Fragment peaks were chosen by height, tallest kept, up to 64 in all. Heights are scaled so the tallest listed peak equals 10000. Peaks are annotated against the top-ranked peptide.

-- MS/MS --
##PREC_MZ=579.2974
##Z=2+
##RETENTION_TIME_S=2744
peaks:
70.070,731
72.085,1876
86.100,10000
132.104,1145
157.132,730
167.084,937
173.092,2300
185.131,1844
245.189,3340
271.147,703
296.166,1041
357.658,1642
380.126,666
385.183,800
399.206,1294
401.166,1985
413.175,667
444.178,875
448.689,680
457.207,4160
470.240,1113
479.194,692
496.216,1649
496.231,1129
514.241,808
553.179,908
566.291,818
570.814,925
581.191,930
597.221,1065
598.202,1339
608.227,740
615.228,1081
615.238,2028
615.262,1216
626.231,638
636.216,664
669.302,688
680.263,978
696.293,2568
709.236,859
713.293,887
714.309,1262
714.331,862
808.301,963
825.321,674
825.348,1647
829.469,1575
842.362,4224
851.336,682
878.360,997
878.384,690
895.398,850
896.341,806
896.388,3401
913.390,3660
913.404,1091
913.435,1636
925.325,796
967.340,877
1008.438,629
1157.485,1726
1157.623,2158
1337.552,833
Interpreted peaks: 132.104 y1 | 245.189 y2 | 444.178 b4 | 615.238 b6 | 714.309 b7 | 842.362 b8 | 913.404 b9 | 597.221 b6-H2O | 598.202 b6-NH3 | 696.293 b7-H2O | 825.348 b8-NH3 | 895.398 b9-H2O | 896.388 b9-NH3 | 173.092 a2 | 385.183 int. NGNV
Ranked matches:
  AEENGNVQALL [99%]
PTMs: none | Calculated monoisotopic mass: 1156.5724 Da | Share of listed intensity explained: 30% | Bonds covered: 6 of 10 | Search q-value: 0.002 | From protein: E3 ISG15--protein ligase HERC5 (HERC5, Q9UII4) | Observed mass: 1156.580 Da

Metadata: This sample is of Homo sapiens origin. The sample: strain: LCL 721.220; material: B-lymphoblast cell line; genotype: HLA-B*44:05 with tapasin; extract: MHC class I immunoaffinity purified peptides, acid eluted; fraction: 6. These peptides were analyzed without prior protease digestion. The peptides were measured on TripleTOF 5600.